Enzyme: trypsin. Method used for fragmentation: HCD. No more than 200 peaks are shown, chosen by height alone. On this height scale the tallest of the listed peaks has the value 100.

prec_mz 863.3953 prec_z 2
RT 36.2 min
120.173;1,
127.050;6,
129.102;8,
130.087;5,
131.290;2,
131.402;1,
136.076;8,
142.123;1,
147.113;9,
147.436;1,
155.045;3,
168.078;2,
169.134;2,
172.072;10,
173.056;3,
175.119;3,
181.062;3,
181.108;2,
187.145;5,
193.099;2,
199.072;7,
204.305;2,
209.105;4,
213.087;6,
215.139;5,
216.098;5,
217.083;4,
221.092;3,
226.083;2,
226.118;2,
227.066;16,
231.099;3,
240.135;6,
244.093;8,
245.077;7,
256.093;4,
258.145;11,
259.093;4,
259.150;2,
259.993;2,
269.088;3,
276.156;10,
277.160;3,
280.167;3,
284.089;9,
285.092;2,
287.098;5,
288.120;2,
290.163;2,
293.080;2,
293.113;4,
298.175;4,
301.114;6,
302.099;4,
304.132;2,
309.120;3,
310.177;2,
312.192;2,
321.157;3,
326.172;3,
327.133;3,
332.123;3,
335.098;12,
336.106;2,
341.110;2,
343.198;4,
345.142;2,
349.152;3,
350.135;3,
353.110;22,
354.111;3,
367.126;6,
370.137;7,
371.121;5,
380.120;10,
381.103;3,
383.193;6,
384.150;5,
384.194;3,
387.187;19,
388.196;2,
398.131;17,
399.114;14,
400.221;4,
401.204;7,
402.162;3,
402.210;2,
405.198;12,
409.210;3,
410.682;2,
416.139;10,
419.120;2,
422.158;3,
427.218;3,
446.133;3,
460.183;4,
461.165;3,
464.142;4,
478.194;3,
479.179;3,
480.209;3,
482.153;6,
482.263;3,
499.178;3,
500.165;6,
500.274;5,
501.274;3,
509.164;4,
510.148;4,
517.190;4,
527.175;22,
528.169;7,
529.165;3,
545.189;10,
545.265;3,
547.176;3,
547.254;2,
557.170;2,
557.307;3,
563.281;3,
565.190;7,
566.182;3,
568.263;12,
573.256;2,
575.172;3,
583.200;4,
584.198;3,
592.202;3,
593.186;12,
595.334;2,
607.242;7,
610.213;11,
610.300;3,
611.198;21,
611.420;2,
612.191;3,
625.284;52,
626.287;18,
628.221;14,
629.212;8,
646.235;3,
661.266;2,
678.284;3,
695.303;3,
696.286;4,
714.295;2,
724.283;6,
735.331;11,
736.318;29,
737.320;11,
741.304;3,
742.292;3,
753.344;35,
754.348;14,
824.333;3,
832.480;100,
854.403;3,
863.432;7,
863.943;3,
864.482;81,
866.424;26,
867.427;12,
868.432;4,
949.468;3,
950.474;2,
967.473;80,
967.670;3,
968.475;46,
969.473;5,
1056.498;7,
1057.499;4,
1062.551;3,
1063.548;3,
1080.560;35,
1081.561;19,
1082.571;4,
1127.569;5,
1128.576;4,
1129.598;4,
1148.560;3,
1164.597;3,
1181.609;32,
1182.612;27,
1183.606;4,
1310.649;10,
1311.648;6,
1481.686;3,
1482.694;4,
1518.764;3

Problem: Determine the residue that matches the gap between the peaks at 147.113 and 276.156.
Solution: That is a gap of 129.043, so it matches glutamate (E) (residue mass 129.043).

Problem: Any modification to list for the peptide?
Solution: No.

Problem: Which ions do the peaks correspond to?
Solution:
  967.473 y8
  625.284 y5
  968.475 y8 isotope
  1080.560 y9
  753.344 y6
  1181.609 y10
  736.318 y6-NH3
  1182.612 y10 isotope
  866.424 y7
  527.175 b5-H2O
  1081.561 y9 isotope
  387.187 y3-H2O
  626.287 y5 isotope
  398.131 b4-H2O
  227.066 b2-H2O
  399.114 b4-NH3
  754.348 y6 isotope
  628.221 b6-H2O
  867.427 y7 isotope
  405.198 y3
  568.263 y4
  737.320 y6-NH3 isotope
  735.331 y6-H2O
  258.145 y2-H2O
  172.072 int GN
  1310.649 y11
  545.189 b5
  276.156 y2
  416.139 b4
  284.089 b3-H2O
  147.113 y1
  244.093 int NE
  629.212 b6-NH3
  136.076 imm(Y)
  129.102 y1-H2O
  245.077 b2
  301.114 int GNE
  213.087 int ET-H2O
  1311.648 y11 isotope
  187.145 int TI-CO
  215.139 int TI
  216.098 int NE-CO
  130.087 y1-NH3
  969.473 y8 2nd isotope
  287.098 int DGN
  1082.571 y9 2nd isotope
  259.093 int EE
  343.198 int TIQ
  302.099 b3
  1183.606 y10 2nd isotope
  400.221 int TIQG
  217.083 a2
  868.432 y7 2nd isotope
  517.190 a5
  293.113 int YE
  332.123 int GYE-H2O
  949.468 y8-H2O
  1062.551 y9-H2O
  231.099 int ET
  479.179 int GYEE
  422.158 int YEE
  1063.548 y9-H2O isotope
  478.194 int QGYE
  327.133 int NET-H2O
  350.135 int GYE
  173.056 int DG
  646.235 b6
  349.152 int QGY
  402.162 int GNET
  741.304 b7-H2O
  277.160 y2 isotope
  742.292 b7-NH3
  221.092 int GY
  345.142 int NET
  226.083 int NE-H2O
  950.474 y8-H2O isotope
  259.150 y2-H2O isotope
  285.092 b3-H2O isotope
  193.099 int GY-CO

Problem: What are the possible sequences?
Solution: EDGNETITIQGYEEK [99%]

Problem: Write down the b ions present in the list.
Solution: b2, b3, b4, b5 and b6.

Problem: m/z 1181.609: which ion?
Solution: The ion y10 gives the peak at m/z 1181.609; it corresponds to the last 10 residues (TITIQGYEEK), charge 1+.

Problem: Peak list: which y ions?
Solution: y1, y2, y3, y4, y5, y6, y7, y8, y9, y10 and y11.